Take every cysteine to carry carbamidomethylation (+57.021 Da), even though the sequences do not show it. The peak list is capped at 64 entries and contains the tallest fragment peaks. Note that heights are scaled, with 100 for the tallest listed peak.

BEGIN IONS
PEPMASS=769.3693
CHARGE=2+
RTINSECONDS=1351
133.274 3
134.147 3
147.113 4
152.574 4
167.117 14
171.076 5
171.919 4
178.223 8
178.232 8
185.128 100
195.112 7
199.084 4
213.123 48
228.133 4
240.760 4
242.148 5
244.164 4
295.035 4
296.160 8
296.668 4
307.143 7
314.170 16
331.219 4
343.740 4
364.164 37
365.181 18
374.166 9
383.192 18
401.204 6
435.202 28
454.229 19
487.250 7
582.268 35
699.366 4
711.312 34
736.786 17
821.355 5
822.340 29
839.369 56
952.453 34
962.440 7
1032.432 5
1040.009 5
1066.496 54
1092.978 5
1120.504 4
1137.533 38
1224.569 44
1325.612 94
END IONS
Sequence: (ac)-AVTSANIQEFAGCK [0.80]
Measured neutral mass: 1536.724 Da
Peaks accounted for: 147.113 [y1]; 307.143 [y2]; 364.164 [y3]; 435.202 [y4]; 582.268 [y5]; 711.312 [y6]; 839.369 [y7]; 952.453 [y8]; 1066.496 [y9]; 1137.533 [y10]; 1224.569 [y11]; 1325.612 [y12]; 213.123 [b2]; 314.170 [b3]; 401.204 [b4]; 699.366 [b7]; 821.355 [y7-H2O]; 822.340 [y7-NH3]; 1120.504 [y10-NH3]; 195.112 [b2-H2O]; 296.160 [b3-H2O]; 383.192 [b4-H2O]; 454.229 [b5-H2O]; 185.128 [a2]; 228.133 [internal NI]; 242.148 [internal IQ]; 374.166 [internal TSAN]

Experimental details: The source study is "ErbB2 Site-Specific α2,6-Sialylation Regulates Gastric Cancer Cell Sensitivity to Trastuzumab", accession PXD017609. Sample source (organism): Homo sapiens. Conditions of this sample: material: ErbB2 immunoprecipitate, gel band. The proteins were cleaved with trypsin. Which instrument and fragmentation? Orbitrap Fusion and HCD.